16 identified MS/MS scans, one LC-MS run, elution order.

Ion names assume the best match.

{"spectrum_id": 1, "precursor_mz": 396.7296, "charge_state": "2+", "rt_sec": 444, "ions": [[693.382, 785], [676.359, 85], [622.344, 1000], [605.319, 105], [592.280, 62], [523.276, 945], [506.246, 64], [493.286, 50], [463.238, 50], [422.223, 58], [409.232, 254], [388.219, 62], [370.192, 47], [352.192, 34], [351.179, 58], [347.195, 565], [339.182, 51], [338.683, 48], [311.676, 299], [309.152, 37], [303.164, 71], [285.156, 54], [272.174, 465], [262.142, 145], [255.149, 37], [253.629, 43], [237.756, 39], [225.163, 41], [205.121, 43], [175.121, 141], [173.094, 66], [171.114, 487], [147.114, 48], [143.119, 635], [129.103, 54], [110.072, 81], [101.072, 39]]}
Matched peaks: 110.072 imm H, 143.119 a(2), 171.114 b(2), 175.121 y(1), 253.629 y(4)-NH3^2, 255.149 y(2)-NH3, 262.142 y(4)^2, 272.174 y(2), 285.156 int. AVN, 303.164 y(5)-NH3^2, 311.676 y(5)^2, 338.683 y(6)-NH3^2, 347.195 y(6)^2, 351.179 int. VNH, 388.219 prec-NH3^2, 409.232 y(3), 506.246 y(4)-NH3, 523.276 y(4), 605.319 y(5)-NH3, 622.344 y(5), 676.359 y(6)-NH3, 693.382 y(6)
Candidate sequences:
- VAVNHPR | 99%
Theoretical neutral mass: 791.4402 Da; Explained intensity: 90%; Bond coverage: 6 of 6; Precursor neutral mass: 791.445 Da

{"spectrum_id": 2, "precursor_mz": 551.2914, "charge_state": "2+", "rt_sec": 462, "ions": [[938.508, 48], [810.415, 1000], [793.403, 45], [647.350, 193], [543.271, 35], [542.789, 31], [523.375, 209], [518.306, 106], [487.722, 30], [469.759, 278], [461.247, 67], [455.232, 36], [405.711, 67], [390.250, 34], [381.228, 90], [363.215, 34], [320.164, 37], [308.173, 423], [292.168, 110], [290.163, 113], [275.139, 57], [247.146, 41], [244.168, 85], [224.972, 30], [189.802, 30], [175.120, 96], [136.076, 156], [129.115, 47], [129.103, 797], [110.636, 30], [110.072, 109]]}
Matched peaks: 129.115 imm R, 136.076 imm Y, 175.120 y(1), 275.139 b(2)-NH3, 292.168 b(2), 390.250 y(3), 405.711 y(6)^2, 455.232 b(3), 461.247 y(7)-NH3^2, 469.759 y(7)^2, 518.306 y(4), 647.350 y(5), 810.415 y(6), 938.508 y(7)
Candidate sequences:
- YKYEQSKR | 99%
Theoretical neutral mass: 1100.5615 Da; Explained intensity: 51%; Bond coverage: 6 of 7; Precursor neutral mass: 1100.568 Da

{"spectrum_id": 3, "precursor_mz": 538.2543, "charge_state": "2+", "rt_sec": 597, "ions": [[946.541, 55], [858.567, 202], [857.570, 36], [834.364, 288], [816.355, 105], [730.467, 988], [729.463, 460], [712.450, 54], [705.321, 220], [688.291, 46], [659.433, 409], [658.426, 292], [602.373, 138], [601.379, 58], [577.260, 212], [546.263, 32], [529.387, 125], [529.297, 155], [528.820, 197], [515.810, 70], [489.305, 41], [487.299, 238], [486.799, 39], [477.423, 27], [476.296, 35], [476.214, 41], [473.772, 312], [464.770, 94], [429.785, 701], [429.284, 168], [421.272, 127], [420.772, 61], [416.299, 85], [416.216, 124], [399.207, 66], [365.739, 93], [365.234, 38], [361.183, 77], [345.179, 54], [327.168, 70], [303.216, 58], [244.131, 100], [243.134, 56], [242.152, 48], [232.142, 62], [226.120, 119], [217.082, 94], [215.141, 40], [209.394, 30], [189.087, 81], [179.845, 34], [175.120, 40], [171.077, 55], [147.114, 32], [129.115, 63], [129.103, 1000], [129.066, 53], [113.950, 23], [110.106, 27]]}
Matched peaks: 129.066 b(2), 129.115 imm R, 175.120 y(1), 232.142 y(2), 242.152 b(3), 361.183 y(3), 476.214 y(4), 577.260 y(5), 688.291 y(6)-NH3, 705.321 y(6), 816.355 y(7)-H2O, 834.364 y(7)
Candidate sequences:
- GAIEQTDEGR | 90%
Theoretical neutral mass: 1074.4942 Da; Explained intensity: 15%; Bond coverage: 8 of 9; Precursor neutral mass: 1074.494 Da
Likely also present: TDKAEILRK, charge 2, m/z 537.33; its peaks: 147.114 y(1), 217.082 b(2), 303.216 y(2), 345.179 b(3), 416.216 b(4), 416.299 y(3), 529.387 y(4), 658.426 y(5), 729.463 y(6)

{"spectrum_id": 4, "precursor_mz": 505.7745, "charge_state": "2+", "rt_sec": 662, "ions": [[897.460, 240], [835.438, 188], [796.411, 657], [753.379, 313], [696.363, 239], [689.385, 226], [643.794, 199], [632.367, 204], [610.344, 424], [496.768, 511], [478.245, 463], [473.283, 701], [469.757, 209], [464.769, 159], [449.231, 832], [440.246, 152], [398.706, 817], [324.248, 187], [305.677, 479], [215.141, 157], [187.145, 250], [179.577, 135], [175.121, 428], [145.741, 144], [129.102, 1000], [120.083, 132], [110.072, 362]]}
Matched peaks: 110.072 imm H, 175.121 y(1), 187.145 a(2), 215.141 b(2), 305.677 y(6)^2, 398.706 y(8)^2, 449.231 y(9)^2, 473.283 y(5), 496.768 prec-H2O^2, 610.344 y(6), 796.411 y(8), 897.460 y(9)
Candidate sequences:
- LTGEHGLAGR | 98%
Theoretical neutral mass: 1009.5305 Da; Explained intensity: 60%; Bond coverage: 5 of 9; Precursor neutral mass: 1009.534 Da

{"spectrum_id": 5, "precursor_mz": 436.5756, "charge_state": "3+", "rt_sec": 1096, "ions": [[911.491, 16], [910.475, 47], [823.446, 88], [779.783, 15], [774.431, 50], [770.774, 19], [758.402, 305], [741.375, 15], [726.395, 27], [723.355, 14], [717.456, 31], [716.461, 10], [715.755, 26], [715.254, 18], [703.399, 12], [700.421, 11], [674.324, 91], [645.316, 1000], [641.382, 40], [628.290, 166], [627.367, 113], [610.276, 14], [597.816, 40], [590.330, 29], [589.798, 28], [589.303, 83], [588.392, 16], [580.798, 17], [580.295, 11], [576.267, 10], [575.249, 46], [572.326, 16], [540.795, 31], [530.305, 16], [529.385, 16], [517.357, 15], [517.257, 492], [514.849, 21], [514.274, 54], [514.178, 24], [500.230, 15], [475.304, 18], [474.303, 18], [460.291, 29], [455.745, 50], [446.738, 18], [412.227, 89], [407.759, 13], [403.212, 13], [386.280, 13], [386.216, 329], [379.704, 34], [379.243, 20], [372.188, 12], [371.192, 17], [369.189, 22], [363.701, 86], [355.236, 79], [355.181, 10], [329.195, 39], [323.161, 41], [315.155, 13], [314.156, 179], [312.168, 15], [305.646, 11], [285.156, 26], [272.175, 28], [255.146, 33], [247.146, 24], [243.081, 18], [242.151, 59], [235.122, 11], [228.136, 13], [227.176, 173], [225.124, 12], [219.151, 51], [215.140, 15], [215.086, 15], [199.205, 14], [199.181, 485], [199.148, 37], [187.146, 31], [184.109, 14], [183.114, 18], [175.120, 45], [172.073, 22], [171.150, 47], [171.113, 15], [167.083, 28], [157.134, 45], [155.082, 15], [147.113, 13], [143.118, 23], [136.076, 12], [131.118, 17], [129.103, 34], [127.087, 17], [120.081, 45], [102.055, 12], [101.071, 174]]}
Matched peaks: 102.055 imm E, 175.120 y(1), 228.136 b(2), 285.156 b(3), 329.195 y(3)-H2O, 355.181 y(6)-NH3^2, 363.701 y(6)^2, 412.227 y(7)^2, 446.738 y(8)-H2O^2, 455.745 y(8)^2, 460.291 y(4), 540.795 y(10)^2, 589.303 y(11)-NH3^2, 597.816 y(11)^2, 726.395 y(6), 823.446 y(7), 910.475 y(8)
Candidate sequences:
- INGLSPHEITAR | 90%
Theoretical neutral mass: 1306.6993 Da; Explained intensity: 12%; Bond coverage: 8 of 11; Precursor neutral mass: 1306.705 Da

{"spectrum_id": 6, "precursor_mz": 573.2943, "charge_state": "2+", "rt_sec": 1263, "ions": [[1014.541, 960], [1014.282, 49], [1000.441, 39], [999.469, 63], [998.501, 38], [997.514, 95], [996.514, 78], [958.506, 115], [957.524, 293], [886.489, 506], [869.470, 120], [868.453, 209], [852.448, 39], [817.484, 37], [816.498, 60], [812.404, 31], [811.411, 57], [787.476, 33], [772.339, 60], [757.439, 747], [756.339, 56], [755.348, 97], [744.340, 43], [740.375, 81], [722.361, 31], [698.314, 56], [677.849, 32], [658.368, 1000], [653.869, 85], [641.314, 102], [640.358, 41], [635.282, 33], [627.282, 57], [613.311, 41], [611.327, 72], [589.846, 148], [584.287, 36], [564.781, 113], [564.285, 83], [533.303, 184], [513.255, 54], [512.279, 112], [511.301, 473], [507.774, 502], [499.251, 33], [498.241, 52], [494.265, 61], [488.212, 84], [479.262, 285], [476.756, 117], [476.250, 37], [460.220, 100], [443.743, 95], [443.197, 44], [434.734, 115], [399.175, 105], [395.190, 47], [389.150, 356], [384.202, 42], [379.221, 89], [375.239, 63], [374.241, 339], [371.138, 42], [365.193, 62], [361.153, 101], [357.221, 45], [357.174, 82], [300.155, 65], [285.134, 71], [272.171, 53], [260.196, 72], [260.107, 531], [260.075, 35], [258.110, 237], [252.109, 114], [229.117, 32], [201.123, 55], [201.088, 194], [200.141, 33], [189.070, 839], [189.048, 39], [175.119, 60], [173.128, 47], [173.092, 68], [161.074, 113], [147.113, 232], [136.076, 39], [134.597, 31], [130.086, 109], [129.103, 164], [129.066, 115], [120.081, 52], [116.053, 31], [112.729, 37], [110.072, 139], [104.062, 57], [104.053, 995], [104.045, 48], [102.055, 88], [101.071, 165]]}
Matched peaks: 101.071 int. GA-CO, 102.055 imm E, 104.053 imm M, 110.072 imm H, 120.081 imm F, 129.066 int. GA, 129.103 y(1)-H2O, 130.086 y(1)-NH3, 147.113 y(1), 161.074 a(2), 173.092 int. AE-CO, 189.070 b(2), 201.088 int. AE, 201.123 int. EV-CO, 229.117 int. EV, 252.109 int. HN, 258.110 int. GAE, 260.107 b(3), 260.196 y(2), 285.134 int. FH, 300.155 int. AEV, 361.153 a(4), 365.193 int. HNL, 371.138 b(4)-H2O, 374.241 y(3), 379.221 y(6)^2, 384.202 int. VFH, 389.150 b(4), 399.175 int. FHN, 434.734 y(7)-H2O^2, 443.743 y(7)^2, 479.262 y(8)^2, 507.774 y(9)^2, 511.301 y(4), 564.285 prec-H2O^2, 564.781 prec-NH3^2, 635.282 b(6), 658.368 y(5), 757.439 y(6), 772.339 b(7), 886.489 y(7), 957.524 y(8), 997.514 y(9)-NH3, 999.469 b(9), 1014.541 y(9)
Candidate sequences:
- MGAEVFHNLK | 99%
Theoretical neutral mass: 1144.5699 Da; Explained intensity: 76%; Bond coverage: 9 of 9; Precursor neutral mass: 1144.574 Da

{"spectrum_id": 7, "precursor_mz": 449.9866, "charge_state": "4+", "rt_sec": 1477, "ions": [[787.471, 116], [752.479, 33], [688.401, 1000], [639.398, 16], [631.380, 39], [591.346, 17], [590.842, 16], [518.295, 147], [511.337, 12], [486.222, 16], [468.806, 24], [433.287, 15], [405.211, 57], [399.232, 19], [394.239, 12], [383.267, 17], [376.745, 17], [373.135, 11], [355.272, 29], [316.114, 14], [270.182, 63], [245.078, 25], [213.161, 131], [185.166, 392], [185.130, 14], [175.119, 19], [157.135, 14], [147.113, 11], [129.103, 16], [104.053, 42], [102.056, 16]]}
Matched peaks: 102.056 imm E, 104.053 imm M, 129.103 y(1)-H2O, 147.113 y(1), 157.135 a(2), 185.130 b(2), 376.745 y(6)^2, 433.287 y(7)^2, 468.806 y(8)^2, 486.222 b(5), 511.337 y(4), 590.842 y(10)^2, 591.346 y(10)^2+i, 639.398 y(5), 752.479 y(6)
Candidate sequences:
- IAGDEMDEAIIQHVKK | 90%
Theoretical neutral mass: 1795.9138 Da; Explained intensity: 12%; Bond coverage: 9 of 15; Precursor neutral mass: 1795.917 Da

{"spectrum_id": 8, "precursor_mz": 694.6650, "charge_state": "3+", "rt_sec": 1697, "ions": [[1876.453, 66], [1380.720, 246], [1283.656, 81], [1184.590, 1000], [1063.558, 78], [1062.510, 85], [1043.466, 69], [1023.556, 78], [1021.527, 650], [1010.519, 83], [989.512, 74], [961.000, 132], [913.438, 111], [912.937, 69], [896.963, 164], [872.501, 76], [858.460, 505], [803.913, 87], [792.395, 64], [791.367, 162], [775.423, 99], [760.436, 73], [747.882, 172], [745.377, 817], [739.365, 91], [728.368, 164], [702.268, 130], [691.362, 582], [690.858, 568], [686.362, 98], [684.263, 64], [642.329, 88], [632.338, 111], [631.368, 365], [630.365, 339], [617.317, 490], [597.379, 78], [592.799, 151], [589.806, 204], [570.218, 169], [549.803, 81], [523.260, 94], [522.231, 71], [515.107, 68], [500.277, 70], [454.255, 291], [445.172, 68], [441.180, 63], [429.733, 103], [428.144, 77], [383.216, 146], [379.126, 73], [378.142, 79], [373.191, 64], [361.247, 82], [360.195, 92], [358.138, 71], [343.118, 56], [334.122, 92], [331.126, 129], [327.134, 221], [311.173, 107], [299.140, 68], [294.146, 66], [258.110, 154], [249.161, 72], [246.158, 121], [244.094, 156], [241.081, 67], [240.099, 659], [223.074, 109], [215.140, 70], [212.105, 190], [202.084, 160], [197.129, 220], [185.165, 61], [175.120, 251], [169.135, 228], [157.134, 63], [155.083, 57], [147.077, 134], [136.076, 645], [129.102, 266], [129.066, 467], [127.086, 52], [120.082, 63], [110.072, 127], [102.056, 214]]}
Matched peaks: 102.056 a(1), 110.072 imm H, 136.076 imm Y, 169.135 int. PV-CO, 175.120 y(1), 197.129 int. PV, 202.084 int. SN, 212.105 int. NP, 240.099 b(2)-H2O, 241.081 b(2)-NH3, 244.094 int. NE, 246.158 y(2), 258.110 b(2), 311.173 int. NPV, 327.134 b(3)-H2O, 331.126 int. SNE, 358.138 int. NEN, 360.195 int. PVY, 373.191 y(6)^2, 383.216 y(3), 429.733 y(7)^2, 441.180 b(4)-H2O, 445.172 int. SNEN, 454.255 y(4), 523.260 int. PVYY, 570.218 b(5)-H2O, 592.799 y(9)^2, 617.317 y(5), 642.329 y(10)^2, 684.263 b(6)-H2O, 690.858 y(11)^2, 691.362 y(11)^2+i, 702.268 b(6), 739.365 y(12)-NH3^2, 745.377 y(6), 747.882 y(12)^2, 858.460 y(7), 912.937 y(15)^2, 913.438 y(15)^2+i, 1021.527 y(8), 1184.590 y(9), 1283.656 y(10), 1380.720 y(11)
Candidate sequences:
- EQSNENPVYYIQYAHAR | 99%
Theoretical neutral mass: 2080.9603 Da; Explained intensity: 68%; Bond coverage: 13 of 16; Precursor neutral mass: 2080.973 Da

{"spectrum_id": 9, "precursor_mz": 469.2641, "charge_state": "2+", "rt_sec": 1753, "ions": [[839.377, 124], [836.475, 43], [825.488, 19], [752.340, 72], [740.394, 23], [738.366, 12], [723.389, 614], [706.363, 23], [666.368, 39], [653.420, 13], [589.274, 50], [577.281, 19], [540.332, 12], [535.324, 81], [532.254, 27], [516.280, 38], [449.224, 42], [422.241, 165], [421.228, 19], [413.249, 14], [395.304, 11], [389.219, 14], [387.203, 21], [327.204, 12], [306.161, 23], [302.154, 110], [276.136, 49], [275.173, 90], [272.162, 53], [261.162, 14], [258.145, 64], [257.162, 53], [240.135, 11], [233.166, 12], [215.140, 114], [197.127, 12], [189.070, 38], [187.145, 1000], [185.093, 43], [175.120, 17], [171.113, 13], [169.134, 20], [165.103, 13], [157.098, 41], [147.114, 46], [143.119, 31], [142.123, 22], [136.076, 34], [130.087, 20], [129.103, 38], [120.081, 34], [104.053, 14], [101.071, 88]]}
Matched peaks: 101.071 imm Q, 104.053 imm M, 120.081 imm F, 129.103 y(1)-H2O, 130.087 y(1)-NH3, 143.119 int. LG-CO, 147.114 y(1), 171.113 int. LG, 187.145 a(2), 189.070 int. GM, 197.127 b(2)-H2O, 215.140 b(2), 233.166 int. IF-CO, 257.162 y(2)-H2O, 258.145 y(2)-NH3, 261.162 int. IF, 272.162 b(3), 275.173 y(2), 276.136 int. FQ, 302.154 int. LGM, 389.219 int. IFQ, 422.241 y(3), 449.224 int. GMIF, 535.324 y(4), 666.368 y(5), 706.363 y(6)-NH3, 723.389 y(6), 836.475 y(7)
Candidate sequences:
- TLGMIFQK | 99%
Theoretical neutral mass: 936.5103 Da; Explained intensity: 80%; Bond coverage: 7 of 7; Precursor neutral mass: 936.514 Da

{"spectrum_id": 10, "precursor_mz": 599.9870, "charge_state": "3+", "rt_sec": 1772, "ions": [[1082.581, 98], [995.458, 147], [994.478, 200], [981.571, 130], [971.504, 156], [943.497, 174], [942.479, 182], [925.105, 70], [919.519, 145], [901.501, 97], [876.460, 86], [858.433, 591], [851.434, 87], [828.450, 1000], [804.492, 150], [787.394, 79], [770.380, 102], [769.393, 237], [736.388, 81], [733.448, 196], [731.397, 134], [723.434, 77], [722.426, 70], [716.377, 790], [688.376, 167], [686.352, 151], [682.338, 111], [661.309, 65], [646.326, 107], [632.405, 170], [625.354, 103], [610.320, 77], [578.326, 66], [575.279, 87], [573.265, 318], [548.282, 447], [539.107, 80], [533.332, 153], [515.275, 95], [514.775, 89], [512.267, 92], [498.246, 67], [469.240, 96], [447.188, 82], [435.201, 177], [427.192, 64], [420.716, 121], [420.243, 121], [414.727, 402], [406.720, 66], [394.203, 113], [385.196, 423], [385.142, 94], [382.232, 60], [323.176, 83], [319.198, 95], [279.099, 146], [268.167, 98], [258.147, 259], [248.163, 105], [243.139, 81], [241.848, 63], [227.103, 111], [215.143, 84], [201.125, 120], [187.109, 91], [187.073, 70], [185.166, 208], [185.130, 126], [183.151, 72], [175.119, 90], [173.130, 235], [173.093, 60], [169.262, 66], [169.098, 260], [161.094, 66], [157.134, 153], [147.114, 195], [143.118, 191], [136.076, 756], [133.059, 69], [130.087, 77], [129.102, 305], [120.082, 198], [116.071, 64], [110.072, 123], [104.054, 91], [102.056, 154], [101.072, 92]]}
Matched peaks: 116.071 y(2)-NH3^2, 129.102 y(1)-H2O, 130.087 y(1)-NH3, 136.076 imm Y, 147.114 y(1), 248.163 y(2), 319.198 y(3), 323.176 b(5)^2, 420.243 y(4), 435.201 b(3), 447.188 int. PAYD, 533.332 y(5), 548.282 b(4), 575.279 b(10)-NH3^2, 632.405 y(6), 716.377 b(6), 733.448 y(7), 804.492 y(8), 901.501 y(9)-H2O, 919.519 y(9), 994.478 b(8), 1082.581 y(10)
Candidate sequences:
- RYDLPAYDATVLTATK | 99%
Theoretical neutral mass: 1796.9309 Da; Explained intensity: 32%; Bond coverage: 13 of 15; Precursor neutral mass: 1796.939 Da

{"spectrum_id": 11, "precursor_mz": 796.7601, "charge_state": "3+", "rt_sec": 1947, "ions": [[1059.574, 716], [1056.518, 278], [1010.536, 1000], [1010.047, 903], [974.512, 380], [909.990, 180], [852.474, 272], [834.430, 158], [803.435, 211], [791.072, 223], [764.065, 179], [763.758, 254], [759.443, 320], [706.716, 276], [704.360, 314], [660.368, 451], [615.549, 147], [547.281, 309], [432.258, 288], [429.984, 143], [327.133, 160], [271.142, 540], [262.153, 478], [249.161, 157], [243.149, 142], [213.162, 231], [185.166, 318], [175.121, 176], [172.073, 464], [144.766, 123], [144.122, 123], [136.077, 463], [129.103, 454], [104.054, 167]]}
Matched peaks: 172.073 b(2), 175.121 y(1), 185.166 int. LV-CO, 213.162 int. LV, 243.149 a(3), 262.153 y(2), 271.142 b(3), 704.360 y(6), 706.716 y(19)^3, 791.072 prec-NH3^3, 803.435 y(7), 834.430 b(16)-NH3^2, 852.474 y(15)^2, 909.990 y(16)^2, 974.512 y(17)^2, 1010.047 y(18)^2, 1059.574 y(19)^2
Candidate sequences:
- GNVVAEDFRGKEGLLVVDLDSR | 90%
Theoretical neutral mass: 2387.2445 Da; Explained intensity: 54%; Bond coverage: 10 of 21; Precursor neutral mass: 2387.258 Da

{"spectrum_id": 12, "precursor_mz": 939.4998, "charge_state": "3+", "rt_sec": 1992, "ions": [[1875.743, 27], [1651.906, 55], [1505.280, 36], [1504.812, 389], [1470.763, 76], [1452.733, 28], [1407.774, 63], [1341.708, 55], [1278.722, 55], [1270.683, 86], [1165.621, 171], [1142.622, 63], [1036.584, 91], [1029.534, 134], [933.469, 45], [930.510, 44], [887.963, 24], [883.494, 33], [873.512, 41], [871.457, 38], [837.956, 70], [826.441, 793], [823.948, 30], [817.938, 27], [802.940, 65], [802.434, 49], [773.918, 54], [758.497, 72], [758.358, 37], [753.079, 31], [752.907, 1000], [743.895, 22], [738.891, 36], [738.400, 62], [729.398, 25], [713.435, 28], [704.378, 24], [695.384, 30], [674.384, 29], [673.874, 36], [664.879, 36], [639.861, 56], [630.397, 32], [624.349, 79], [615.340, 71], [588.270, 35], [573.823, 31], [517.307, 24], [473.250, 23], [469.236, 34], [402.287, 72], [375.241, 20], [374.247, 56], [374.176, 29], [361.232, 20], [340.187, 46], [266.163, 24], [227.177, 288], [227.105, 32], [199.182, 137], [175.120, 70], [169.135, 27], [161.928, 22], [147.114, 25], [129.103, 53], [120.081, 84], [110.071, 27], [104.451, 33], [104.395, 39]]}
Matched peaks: 110.071 imm H, 129.103 y(1)-H2O, 147.114 y(1), 266.163 b(2), 361.232 b(3)-H2O, 473.250 y(3), 573.823 b(11)^2, 588.270 y(4), 615.340 b(12)-H2O^2, 624.349 b(12)^2, 664.879 b(13)-H2O^2, 673.874 b(13)^2, 729.398 b(14)-H2O^2, 738.400 b(14)^2, 773.918 b(15)^2, 802.434 b(16)^2, 802.940 b(16)^2+i, 837.956 b(17)^2, 871.457 y(7), 1029.534 y(9), 1142.622 y(10), 1270.683 y(12), 1341.708 y(13), 1452.733 y(14)-H2O, 1470.763 y(14)
Candidate sequences:
- HKLPVIAGESNTVEAGALGTIGIDYYK | 99%
Theoretical neutral mass: 2815.4756 Da; Explained intensity: 23%; Bond coverage: 13 of 26; Precursor neutral mass: 2815.478 Da

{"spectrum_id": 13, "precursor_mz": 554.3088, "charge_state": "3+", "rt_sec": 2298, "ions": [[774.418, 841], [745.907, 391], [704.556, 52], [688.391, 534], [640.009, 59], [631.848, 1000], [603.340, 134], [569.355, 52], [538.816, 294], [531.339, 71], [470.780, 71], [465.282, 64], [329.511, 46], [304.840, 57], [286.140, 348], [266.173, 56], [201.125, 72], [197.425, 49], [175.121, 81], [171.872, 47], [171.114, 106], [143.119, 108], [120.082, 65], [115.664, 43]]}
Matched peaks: 120.082 imm F, 143.119 a(2), 171.114 b(2), 175.121 y(1), 201.125 int. LS, 266.173 y(4)^2, 286.140 b(3), 465.282 y(8)^2, 531.339 y(4), 538.816 y(9)^2, 603.340 y(10)^2, 631.848 y(11)^2, 688.391 y(12)^2, 745.907 y(13)^2, 774.418 y(14)^2
Candidate sequences:
- LGDLGEFGIIDRLSR | 99%
Theoretical neutral mass: 1659.8944 Da; Explained intensity: 90%; Bond coverage: 9 of 14; Precursor neutral mass: 1659.905 Da

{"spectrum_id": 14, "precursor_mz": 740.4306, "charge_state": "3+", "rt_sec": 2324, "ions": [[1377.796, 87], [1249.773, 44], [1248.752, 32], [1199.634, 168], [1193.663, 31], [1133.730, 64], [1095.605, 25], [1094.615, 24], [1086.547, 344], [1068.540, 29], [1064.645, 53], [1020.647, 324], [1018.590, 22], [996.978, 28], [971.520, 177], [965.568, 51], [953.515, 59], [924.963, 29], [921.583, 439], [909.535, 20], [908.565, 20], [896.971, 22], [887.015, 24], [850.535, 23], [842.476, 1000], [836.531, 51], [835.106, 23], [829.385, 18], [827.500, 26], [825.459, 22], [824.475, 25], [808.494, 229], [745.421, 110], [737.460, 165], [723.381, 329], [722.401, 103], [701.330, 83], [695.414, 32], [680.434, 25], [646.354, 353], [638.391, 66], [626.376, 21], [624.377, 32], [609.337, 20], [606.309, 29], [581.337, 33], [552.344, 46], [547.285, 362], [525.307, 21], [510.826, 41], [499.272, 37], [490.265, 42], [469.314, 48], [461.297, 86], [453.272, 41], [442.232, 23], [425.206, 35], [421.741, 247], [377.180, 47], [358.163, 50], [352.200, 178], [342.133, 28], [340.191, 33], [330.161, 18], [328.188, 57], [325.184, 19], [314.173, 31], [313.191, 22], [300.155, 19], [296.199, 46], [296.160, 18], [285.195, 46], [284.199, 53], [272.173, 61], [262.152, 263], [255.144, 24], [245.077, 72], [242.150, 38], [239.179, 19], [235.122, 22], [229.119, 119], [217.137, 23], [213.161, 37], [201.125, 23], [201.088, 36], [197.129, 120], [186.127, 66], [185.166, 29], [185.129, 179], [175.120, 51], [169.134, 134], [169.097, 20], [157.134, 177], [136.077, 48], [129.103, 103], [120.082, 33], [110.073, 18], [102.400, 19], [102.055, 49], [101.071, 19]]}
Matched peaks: 102.055 imm E, 157.134 a(2), 169.134 int. PV-CO, 175.120 y(1), 185.129 b(2), 185.166 int. LV-CO, 197.129 int. PV, 201.125 int. LD-CO, 213.161 int. LV, 229.119 int. LD, 245.077 int. DE, 262.152 y(2), 284.199 b(3), 285.195 int. VGK, 296.199 int. PVV, 328.188 int. VLD, 342.133 int. DEP, 358.163 int. LDE, 377.180 y(3), 421.741 y(8)^2, 453.272 int. PELL, 461.297 b(9)^2, 469.314 b(5), 490.265 y(4), 510.826 b(10)^2, 547.285 y(5), 552.344 int. PELLV, 646.354 y(6), 695.414 b(7), 745.421 y(7), 808.494 b(8), 824.475 y(8)-H2O, 825.459 y(8)-NH3, 842.476 y(8), 921.583 b(9), 953.515 y(9)-H2O, 971.520 y(9), 1020.647 b(10), 1068.540 y(10)-H2O, 1086.547 y(10), 1133.730 b(11), 1199.634 y(11), 1248.752 b(12), 1377.796 b(13)
Candidate sequences:
- ALVGKPELLVLDEPVVGLDSR | 99%
Theoretical neutral mass: 2218.2573 Da; Explained intensity: 71%; Bond coverage: 17 of 20; Precursor neutral mass: 2218.270 Da

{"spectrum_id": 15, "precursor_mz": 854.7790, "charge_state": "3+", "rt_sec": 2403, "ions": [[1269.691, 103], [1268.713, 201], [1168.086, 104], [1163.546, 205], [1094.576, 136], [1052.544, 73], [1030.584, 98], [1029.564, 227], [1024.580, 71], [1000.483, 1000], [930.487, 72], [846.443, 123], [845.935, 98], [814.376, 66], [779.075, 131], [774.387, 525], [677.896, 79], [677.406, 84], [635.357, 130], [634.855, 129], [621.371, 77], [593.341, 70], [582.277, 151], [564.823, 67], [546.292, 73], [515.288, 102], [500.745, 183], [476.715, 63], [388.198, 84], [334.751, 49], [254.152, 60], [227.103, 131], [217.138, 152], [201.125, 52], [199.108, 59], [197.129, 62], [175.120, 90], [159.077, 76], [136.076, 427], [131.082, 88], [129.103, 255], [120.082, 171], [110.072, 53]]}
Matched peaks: 129.103 y(1)-H2O, 131.082 int. GT-CO, 136.076 imm Y, 159.077 int. GT, 199.108 int. PE-CO, 217.138 a(2), 227.103 int. PE, 500.745 y(9)^2, 515.288 b(9)^2, 546.292 y(5), 564.823 b(10)^2, 582.277 y(10)^2, 634.855 b(12)-H2O^2, 635.357 b(12)-H2O^2+i, 774.387 y(7), 1000.483 y(9), 1029.564 b(9), 1163.546 y(10), 1269.691 b(12)-NH3
Candidate sequences:
- MLLEKTIAEVGTLYPEPMAEAQK | 90%
Theoretical neutral mass: 2561.3121 Da; Explained intensity: 65%; Bond coverage: 6 of 22; Precursor neutral mass: 2561.315 Da

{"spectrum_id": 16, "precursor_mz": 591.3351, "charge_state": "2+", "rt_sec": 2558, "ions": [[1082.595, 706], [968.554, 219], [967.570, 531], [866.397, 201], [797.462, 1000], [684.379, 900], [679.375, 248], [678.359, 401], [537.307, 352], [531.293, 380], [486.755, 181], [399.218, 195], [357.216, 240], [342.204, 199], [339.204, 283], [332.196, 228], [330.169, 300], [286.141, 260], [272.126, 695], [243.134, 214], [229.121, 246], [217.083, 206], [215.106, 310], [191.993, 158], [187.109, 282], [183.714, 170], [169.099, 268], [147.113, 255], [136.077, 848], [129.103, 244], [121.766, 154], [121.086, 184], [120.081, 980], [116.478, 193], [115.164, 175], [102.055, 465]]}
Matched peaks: 120.081 imm F, 121.086 imm F+i, 129.103 y(1)-H2O, 147.113 y(1), 187.109 a(2), 215.106 b(2), 272.126 b(3), 286.141 int. DGL, 537.307 y(5), 684.379 y(6), 797.462 y(7), 967.570 y(9), 1082.595 y(10)
Candidate sequences:
- VDGLLFSFGVK | 99%
Theoretical neutral mass: 1180.6492 Da; Explained intensity: 52%; Bond coverage: 7 of 10; Precursor neutral mass: 1180.656 Da

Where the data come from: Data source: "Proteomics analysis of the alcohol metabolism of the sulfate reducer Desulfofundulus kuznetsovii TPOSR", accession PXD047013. The analysed material came from Desulfofundulus sp. TPOSR. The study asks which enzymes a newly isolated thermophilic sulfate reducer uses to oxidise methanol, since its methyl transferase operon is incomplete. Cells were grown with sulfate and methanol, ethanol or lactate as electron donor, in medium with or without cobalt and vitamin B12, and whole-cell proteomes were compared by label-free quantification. Sample conditions: strain: TPOSR (DSM 110707); genome: GCF_011393055.1; material: cells; treatment: lactate (20 mM) as electron donor; time: mid-exponential phase. The proteins were cleaved with trypsin. Note that the data were acquired on Orbitrap Exploris 480 with HCD fragmentation.